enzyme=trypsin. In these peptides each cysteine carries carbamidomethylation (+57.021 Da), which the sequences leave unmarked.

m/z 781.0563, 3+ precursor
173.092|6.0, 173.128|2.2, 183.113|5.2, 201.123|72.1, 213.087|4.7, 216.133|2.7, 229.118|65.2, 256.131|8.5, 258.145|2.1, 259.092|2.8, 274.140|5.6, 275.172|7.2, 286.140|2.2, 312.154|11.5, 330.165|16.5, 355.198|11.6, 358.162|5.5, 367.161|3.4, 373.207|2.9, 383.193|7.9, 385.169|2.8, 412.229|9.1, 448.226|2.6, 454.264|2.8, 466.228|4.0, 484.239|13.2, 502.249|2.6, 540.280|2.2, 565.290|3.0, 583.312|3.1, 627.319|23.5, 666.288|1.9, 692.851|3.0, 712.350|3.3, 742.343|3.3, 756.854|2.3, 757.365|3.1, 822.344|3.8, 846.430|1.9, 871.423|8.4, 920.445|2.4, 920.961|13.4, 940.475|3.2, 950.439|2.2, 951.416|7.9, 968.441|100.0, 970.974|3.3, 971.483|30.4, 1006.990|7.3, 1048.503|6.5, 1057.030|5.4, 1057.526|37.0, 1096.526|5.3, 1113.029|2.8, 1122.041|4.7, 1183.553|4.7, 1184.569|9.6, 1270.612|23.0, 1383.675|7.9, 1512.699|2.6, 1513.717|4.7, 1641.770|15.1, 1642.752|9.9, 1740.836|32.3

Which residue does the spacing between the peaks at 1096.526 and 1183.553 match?
Measured gap 87.027 versus residue mass 87.032: a match to serine (S).

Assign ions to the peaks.
TA internal (173.092); a2 (201.123); SK internal (216.133); b2 (229.118); y2-NH3 (258.145); EE internal (259.092); TAT internal (274.140); y2 (275.172); b3-H2O (312.154); b3 (330.165); KPE internal (355.198); VEE internal (358.162); TATV internal (373.207); b4-H2O (383.193); y3 (412.229); b5-H2O (484.239); b5 (502.249); y4 (540.280); b6-H2O (583.312); y5 (627.319); y6 (742.343); y13++ (756.854); y16++ (920.445); b9-H2O (940.475); y8-H2O (950.439); y8-NH3 (951.416); y8 (968.441); y17++ (970.974); y19-NH3++ (1048.503); y19++ (1057.030); y9 (1096.526); y20-NH3++ (1113.029); y10 (1183.553); y11 (1270.612); y12 (1383.675); y13 (1512.699); y14 (1641.770); y15 (1740.836)

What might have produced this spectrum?
1) VETATVVEEISSKPEDSQHQK (99%)

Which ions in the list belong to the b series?
b2, b3 and b5.

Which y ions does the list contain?
y2, y3, y4, y5, y6, y8, y9, y10, y11, y12, y13, y14, y15, y16, y17 and y19.

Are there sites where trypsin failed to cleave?
None present.

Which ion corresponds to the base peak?
The signal at m/z 968.441 corresponds to y8, namely the last 8 residues (PEDSQHQK), charge 1+.